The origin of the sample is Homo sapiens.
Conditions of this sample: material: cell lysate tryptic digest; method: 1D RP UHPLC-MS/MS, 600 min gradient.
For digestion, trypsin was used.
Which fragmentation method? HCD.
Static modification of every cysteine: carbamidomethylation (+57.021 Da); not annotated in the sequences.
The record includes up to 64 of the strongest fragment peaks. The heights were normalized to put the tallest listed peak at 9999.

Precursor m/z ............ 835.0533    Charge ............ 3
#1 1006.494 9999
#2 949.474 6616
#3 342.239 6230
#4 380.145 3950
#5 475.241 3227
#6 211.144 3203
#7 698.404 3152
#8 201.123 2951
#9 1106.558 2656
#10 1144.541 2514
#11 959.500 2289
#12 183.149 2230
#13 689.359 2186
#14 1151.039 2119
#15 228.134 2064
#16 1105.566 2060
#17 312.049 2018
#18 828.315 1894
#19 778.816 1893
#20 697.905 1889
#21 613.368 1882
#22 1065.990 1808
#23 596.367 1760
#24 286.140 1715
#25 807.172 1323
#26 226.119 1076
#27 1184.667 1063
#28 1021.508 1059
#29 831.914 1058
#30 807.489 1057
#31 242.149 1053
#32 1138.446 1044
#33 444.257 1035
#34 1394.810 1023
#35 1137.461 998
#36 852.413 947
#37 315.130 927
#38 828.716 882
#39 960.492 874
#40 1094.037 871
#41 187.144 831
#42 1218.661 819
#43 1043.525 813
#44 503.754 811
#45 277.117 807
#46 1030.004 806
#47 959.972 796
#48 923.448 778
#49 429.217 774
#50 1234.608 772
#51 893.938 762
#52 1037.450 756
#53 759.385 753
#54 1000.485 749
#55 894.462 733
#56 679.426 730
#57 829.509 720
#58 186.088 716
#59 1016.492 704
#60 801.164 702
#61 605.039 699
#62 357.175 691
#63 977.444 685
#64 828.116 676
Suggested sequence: VTGDEWGDN[Deamidated]YFLVGPYTEQGVR
Probability correct: 75%
Could also be: VTGDEWGDNYFLVGPYTEQGVR at M+1, probability 10%
Source protein: Glycogen [starch] synthase, muscle (GYS1, P13807)
Precursor neutral mass: 2502.138 Da
Ion assignments for the first candidate: y6 (689.36), y7 +Y (852.41), y8 +P (949.47), y8^2+ (475.24), y9 +G (1006.49), y9^2+ (503.75), y10 +V (1105.57), y11 +L (1218.66), y18^2+ (1065.99), b2 +VT (201.12), b10 (1138.45), y5-NH3^2+ (286.14), internal EQG (315.13)